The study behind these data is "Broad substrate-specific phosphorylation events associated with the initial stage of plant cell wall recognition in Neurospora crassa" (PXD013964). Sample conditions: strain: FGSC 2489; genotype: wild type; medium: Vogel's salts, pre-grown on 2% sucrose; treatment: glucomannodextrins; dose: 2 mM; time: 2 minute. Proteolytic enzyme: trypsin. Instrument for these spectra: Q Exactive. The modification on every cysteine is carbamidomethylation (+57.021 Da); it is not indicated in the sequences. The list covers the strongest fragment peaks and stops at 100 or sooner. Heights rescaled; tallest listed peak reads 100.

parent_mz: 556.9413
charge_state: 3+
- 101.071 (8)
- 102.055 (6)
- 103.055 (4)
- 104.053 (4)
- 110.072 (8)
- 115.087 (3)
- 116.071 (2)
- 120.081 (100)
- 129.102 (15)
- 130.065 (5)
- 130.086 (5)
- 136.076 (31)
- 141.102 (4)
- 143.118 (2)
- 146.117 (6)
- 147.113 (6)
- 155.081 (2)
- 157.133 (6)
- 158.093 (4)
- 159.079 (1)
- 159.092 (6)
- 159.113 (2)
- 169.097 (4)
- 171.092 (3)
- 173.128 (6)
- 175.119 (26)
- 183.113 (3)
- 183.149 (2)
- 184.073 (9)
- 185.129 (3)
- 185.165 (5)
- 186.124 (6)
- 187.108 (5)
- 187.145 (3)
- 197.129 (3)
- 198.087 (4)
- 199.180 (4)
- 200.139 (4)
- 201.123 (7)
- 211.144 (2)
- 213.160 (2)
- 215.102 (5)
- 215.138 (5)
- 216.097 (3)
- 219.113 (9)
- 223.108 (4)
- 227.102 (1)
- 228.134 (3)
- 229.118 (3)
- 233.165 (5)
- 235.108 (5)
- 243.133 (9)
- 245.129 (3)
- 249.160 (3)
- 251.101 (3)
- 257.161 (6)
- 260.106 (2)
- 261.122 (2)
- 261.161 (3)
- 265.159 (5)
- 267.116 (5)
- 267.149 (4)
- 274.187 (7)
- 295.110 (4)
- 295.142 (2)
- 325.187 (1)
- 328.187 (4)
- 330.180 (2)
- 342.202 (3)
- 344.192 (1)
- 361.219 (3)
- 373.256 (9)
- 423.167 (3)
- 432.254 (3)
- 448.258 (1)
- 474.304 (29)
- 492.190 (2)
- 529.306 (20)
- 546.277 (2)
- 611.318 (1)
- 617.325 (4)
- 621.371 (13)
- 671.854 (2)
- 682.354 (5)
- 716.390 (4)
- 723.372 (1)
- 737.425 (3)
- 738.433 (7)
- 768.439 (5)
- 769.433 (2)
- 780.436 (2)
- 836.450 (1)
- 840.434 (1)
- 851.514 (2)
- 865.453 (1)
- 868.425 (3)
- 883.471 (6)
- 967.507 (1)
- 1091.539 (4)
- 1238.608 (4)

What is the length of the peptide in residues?
13 residues.

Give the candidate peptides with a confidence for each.
YMQSYLDFFTVVR
Confidence in the match: 99%

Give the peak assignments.
m/z 101.071: imm Q
m/z 104.053: imm M
m/z 120.081: imm F
m/z 136.076: imm Y
m/z 158.093: y1-17
m/z 173.128: int(TV-28)
m/z 175.119: y1
m/z 183.113: int(TV-18)
m/z 198.087: int(QS-18)
m/z 201.123: int(TV)
m/z 216.097: int(QS)
m/z 223.108: int(SY-28)
m/z 229.118: int(LD)
m/z 251.101: int(SY)
m/z 257.161: y2-17
m/z 260.106: int(MQ)
m/z 267.116: a2
m/z 267.149: int(FF-28)
m/z 274.187: y2
m/z 295.110: b2
m/z 295.142: int(FF)
m/z 373.256: y3
m/z 423.167: b3
m/z 474.304: y4
m/z 492.190: b4-18
m/z 621.371: y5
m/z 768.439: y6
m/z 865.453: y7-18
m/z 883.471: y7

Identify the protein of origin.
Sterol 24-C-methyltransferase erg-4 (erg-4, Q9P3R1), residues 305 to 317.